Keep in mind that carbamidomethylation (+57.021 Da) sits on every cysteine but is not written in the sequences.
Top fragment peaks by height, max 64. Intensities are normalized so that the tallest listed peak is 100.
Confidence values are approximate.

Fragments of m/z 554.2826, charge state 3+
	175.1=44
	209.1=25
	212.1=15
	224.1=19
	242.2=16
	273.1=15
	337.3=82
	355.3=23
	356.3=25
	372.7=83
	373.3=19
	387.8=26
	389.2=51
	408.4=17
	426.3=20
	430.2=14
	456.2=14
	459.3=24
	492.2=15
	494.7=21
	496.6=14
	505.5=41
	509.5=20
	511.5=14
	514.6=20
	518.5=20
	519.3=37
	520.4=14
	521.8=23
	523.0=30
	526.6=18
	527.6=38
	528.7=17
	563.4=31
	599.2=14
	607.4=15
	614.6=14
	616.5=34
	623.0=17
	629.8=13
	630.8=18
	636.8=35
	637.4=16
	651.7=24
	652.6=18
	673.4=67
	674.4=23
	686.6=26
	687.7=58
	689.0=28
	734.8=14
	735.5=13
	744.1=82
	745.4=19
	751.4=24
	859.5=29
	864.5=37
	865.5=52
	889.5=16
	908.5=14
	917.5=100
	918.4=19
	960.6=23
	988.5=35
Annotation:
y1: 175.1
y2-17 or b4^2+: 273.1
y5^2+: 337.3
y6^2+: 372.7
y3: 389.2
b7^2+: 459.3
b8^2+: 494.7
y4-17: 519.3
y4-17 isotope: 520.4
b9^2+: 563.4
y10^2+: 607.4
b5: 616.5
b10^2+: 636.8
y5: 673.4
y5 isotope: 674.4
b11^2+: 686.6
y11^2+: 689.0
b12^2+: 744.1
y7: 859.5
b7: 917.5
b7 isotope: 918.4
b8: 988.5
Putative peptide: KRYPAWDAHFVDR - secure
PTMs: none
Molecular formula: C77H109N23O19
Calculated mass: 1659.8270 Da
Share of listed intensity explained: 50%
Bonds covered: 10 of 12
Observed mass: 1659.826 Da

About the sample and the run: Organisms in this study: Mus musculus and Rattus norvegicus. Experimental condition: material: brain membrane fraction; treatment: affinity purification with anti-XKR6; method: Orbitrap Elite, CID top10. Enzyme: trypsin. Expect fragment mass errors of up to 0.5 m/z.